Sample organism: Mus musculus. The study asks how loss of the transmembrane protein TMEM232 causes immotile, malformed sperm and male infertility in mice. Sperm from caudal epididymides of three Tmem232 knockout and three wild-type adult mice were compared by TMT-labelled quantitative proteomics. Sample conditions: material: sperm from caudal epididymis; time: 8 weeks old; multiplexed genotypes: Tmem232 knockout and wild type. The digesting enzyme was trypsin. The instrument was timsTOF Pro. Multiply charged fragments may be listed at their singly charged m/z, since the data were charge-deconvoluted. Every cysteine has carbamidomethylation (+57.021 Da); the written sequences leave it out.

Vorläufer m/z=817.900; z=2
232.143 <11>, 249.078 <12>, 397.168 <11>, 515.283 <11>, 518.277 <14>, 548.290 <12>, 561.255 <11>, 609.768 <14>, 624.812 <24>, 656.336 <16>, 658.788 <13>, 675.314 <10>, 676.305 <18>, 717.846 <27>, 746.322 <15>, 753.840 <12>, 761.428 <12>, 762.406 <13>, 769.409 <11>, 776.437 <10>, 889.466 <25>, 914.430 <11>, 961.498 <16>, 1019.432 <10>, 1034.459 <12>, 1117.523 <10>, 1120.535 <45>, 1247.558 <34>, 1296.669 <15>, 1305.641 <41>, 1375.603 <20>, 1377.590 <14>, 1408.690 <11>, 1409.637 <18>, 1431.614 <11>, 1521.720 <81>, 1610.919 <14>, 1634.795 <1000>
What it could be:
1. LSEGKCAELEEELK | very strong, 99%
Chemical formula: C68H115N17O27S; Monoisotopic mass: 1633.7869 Da; Matched intensity: 79%; Species: Mus musculus; Peptide ends: one end was not made by the enzyme; Residues whose order the peaks leave open: E8-E10, L13-K14
Peak annotations: 515.283 -> b5+; 518.277 -> y4+; 624.812 -> y10++; 675.314 -> b6+; 717.846 -> y12++; 889.466 -> y7+; 1117.523 -> b10+; 1120.535 -> y9+; 1305.641 -> y11+; 1375.603 -> b12+; 1521.720 -> y13+; 1634.795 -> prec+